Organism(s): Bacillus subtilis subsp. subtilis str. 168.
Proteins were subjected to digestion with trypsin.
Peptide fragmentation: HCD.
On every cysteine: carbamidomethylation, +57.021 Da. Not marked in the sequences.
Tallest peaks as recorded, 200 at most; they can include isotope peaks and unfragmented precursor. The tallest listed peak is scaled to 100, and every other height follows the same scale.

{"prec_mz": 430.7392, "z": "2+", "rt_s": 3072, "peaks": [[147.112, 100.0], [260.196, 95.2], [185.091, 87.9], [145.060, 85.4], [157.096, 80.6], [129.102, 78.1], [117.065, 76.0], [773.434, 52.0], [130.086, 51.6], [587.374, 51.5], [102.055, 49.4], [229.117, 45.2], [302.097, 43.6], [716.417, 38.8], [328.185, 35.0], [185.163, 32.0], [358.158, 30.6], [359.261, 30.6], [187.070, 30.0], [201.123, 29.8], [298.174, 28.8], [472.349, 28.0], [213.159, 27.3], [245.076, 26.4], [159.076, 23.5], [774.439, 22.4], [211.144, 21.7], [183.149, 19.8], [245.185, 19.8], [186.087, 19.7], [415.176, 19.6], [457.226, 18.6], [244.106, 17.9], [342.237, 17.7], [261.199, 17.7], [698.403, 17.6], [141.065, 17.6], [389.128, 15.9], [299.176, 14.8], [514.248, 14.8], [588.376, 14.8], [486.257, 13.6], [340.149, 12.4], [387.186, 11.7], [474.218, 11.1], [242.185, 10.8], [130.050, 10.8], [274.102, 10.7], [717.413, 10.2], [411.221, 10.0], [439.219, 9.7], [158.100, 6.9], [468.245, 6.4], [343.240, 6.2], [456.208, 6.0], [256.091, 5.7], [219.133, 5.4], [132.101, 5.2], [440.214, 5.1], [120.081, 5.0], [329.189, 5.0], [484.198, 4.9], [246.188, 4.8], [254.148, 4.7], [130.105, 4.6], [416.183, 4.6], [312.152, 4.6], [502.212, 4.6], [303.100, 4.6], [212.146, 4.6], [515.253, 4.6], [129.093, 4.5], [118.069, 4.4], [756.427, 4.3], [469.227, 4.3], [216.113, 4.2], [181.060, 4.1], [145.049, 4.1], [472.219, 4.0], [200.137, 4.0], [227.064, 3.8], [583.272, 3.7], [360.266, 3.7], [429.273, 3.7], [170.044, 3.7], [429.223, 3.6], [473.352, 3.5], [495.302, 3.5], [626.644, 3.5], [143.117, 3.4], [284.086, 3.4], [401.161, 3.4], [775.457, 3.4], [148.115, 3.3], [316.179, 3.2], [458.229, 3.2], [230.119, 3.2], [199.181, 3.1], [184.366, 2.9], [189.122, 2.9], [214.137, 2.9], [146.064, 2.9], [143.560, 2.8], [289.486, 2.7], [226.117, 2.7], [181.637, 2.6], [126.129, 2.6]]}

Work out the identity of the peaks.
147.112 (y1) | 260.196 (y2) | 359.261 (y3) | 472.349 (y4) | 587.374 (y5) | 716.417 (y6) | 773.434 (y7) | 145.060 (b2) | 274.102 (b3) | 389.128 (b4) | 502.212 (b5) | 129.102 (y1-H2O) | 130.086 (y1-NH3) | 242.185 (y2-H2O) | 342.237 (y3-NH3) | 698.403 (y6-H2O) | 256.091 (b3-H2O) | 484.198 (b5-H2O) | 583.272 (b6-H2O) | 117.065 (a2) | 474.218 (a5) | 159.076 (int GE-CO) | 185.163 (int LV-CO) | 187.070 (int GE) | 201.123 (int DL-CO) | 213.159 (int LV) | 227.064 (int ED-H2O) | 229.117 (int DL) | 245.076 (int ED) | 284.086 (int GED-H2O) | 302.097 (int GED) | 328.185 (int DLV) | 340.149 (int EDL-H2O) | 358.158 (int EDL) | 457.226 (int EDLV) | 102.055 (imm. E) | 118.069 (a2+i) | 130.105 (y1-H2O+i) | 146.064 (b2+i) | 148.115 (y1+i) | 230.119 (int DL+i) | 261.199 (y2+i) | 303.100 (int GED+i) | 329.189 (int DLV+i) | 343.240 (y3-NH3+i) | 360.266 (y3+i) | 458.229 (int EDLV+i) | 473.352 (y4+i) | 588.376 (y5+i) | 774.439 (y7+i)

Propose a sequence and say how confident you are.
SGEDLVIK
Confidence: very strong

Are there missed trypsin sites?
No site was missed.

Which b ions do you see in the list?
b2, b3, b4 and b5.

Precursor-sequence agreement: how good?
The deviation from the calculated m/z of 430.7398 is -1.5 ppm.

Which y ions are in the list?
y1, y2, y3, y4, y5, y6 and y7.